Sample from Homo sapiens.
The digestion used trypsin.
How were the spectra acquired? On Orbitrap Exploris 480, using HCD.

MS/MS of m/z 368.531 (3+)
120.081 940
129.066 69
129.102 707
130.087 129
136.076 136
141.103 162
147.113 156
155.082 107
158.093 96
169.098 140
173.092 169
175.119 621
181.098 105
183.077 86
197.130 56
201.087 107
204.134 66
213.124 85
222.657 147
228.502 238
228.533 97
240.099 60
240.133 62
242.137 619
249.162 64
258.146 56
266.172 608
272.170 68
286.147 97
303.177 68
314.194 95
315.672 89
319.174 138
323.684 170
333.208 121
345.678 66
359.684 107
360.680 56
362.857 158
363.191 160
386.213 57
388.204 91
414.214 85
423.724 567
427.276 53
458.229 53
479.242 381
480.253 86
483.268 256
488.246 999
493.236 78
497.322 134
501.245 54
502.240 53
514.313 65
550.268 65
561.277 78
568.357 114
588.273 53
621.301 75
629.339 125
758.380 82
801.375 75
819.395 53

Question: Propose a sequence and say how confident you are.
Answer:
* KEAEDSLRR | 99%

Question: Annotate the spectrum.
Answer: 158.093 -> y1-NH3 | 173.092 -> int(EA-CO) | 175.119 -> y1 | 183.077 -> int(EA-H2O) | 201.087 -> int(EA) | 222.657 -> y3 2+ | 240.133 -> b2-H2O | 258.146 -> b2 | 266.172 -> y4 2+ | 314.194 -> y2-NH3 | 323.684 -> y5 2+ | 362.857 -> parent-NH3 3+ | 363.191 -> parent-NH3 3+ isotope | 388.204 -> y6 2+ | 423.724 -> y7 2+ | 427.276 -> y3-NH3 | 458.229 -> b4 | 479.242 -> y8-H2O 2+ | 488.246 -> y8 2+ | 514.313 -> y4-NH3 | 629.339 -> y5-NH3 | 758.380 -> y6-NH3

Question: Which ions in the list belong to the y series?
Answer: y1, y3, y4, y5, y6, y7 and y8.

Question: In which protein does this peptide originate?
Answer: Asparagine--tRNA ligase, cytoplasmic (NARS1, O43776), residues 83 to 91.

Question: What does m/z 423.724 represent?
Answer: The peak at m/z 423.724 is the ion y7 2+, which here means the last 7 residues (AEDSLRR), charge 2+.

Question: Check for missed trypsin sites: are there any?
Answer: Missed sites: 2, after K1 and R8.